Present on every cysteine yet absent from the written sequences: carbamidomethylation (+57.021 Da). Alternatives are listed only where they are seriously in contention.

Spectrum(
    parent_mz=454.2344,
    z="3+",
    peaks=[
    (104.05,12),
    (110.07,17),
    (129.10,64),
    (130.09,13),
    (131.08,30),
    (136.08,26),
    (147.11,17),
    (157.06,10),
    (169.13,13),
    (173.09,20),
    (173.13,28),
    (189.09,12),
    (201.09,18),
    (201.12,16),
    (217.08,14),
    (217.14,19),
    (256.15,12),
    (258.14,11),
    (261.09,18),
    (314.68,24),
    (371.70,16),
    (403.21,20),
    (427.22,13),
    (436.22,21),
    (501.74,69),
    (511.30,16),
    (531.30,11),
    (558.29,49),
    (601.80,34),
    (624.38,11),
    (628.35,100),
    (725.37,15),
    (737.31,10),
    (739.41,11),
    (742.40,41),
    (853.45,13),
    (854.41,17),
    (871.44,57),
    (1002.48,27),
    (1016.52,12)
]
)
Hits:
* KSEYNN(deam)LHVQK - fairly confident, 95%
Mods: deamidation on N6; Explained intensity: 26%; Bonds covered: 6 of 10; Precursor neutral mass: 1359.681 Da
Fragment ions: [(147.11, "y1"), (511.30, "y4"), (256.15, "y4(2+)"), (624.38, "y5"), (739.41, "y6"), (853.45, "y7"), (1016.52, "y8"), (173.09, "b3(2+)"), (737.31, "b6"), (129.10, "y1-H2O"), (130.09, "y1-NH3"), (258.14, "y2-NH3"), (110.07, "H immonium"), (136.08, "Y immonium")]

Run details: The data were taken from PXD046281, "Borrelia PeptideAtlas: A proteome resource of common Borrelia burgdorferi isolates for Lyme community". Material from Borreliella burgdorferi was analysed. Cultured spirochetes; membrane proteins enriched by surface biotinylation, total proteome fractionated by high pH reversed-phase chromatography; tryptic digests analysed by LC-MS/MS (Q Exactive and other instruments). Sample details: run type: fraction series; strain: B31-5A4; extract: total proteome, high pH reversed-phase fractionation; fraction: fraction 11.